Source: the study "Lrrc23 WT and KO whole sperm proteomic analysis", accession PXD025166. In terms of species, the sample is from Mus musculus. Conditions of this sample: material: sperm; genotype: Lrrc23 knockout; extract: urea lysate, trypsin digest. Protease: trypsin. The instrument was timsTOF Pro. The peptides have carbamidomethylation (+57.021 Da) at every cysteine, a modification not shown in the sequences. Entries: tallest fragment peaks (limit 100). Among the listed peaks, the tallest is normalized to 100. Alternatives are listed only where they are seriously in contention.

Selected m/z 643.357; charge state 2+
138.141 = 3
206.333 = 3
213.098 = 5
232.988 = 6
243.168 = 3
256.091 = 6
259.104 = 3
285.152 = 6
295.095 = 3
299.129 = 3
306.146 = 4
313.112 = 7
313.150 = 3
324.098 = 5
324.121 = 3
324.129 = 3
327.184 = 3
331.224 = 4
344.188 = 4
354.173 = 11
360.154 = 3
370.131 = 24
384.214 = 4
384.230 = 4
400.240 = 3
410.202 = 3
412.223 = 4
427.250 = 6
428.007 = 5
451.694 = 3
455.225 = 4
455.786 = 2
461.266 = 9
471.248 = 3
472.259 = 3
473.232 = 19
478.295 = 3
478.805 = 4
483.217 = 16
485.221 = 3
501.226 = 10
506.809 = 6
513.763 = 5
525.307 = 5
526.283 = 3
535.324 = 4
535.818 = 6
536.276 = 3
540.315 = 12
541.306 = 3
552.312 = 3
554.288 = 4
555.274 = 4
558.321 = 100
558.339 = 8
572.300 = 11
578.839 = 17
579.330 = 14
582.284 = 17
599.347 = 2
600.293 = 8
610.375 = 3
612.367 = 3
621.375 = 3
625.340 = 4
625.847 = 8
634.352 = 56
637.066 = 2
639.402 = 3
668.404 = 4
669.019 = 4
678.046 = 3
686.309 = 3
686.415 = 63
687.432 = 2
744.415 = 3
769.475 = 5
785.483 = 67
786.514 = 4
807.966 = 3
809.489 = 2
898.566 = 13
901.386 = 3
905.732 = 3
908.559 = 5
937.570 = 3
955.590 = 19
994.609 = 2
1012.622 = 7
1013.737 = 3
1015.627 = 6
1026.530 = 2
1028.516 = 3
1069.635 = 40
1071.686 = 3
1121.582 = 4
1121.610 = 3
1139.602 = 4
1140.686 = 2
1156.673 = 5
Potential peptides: {"ESGGGLVKPGGSLK": "99%"}
PTMs: none
Theoretical neutral mass: 1284.7038 Da
Matched intensity: 70%
Cleavages seen: 11 of 13
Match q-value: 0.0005
Neutral mass: 1284.699 Da
Stretches of unproven order: G10-S12
Fragment matches: y_2-NH3 (243.168), b_3-H2O (256.091), SGGG internal (259.104), GGGL internal (285.152), b_4-H2O (313.112), b_5-H2O (370.131), y_5 (461.266), a_6 (473.232), y_10²⁺ (478.295), b_6-H2O (483.217), b_6 (501.226), y_11²⁺ (506.809), b_12²⁺ (513.763), y_12²⁺ (535.324), y_6-H2O (540.315), y_6-NH3 (541.306), y_6 (558.321), a_7 (572.300), y_13²⁺ (578.839), b_7-H2O (582.284), b_7 (600.293), parent-H2O²⁺ (634.352), y_7-H2O (668.404), y_7 (686.415), y_8 (785.483), y_9 (898.566), y_10-H2O (937.570), y_10 (955.590), y_11-H2O (994.609), y_11 (1012.622), b_12 (1026.530), y_12 (1069.635), b_13-H2O (1121.582), b_13 (1139.602), y_13 (1156.673)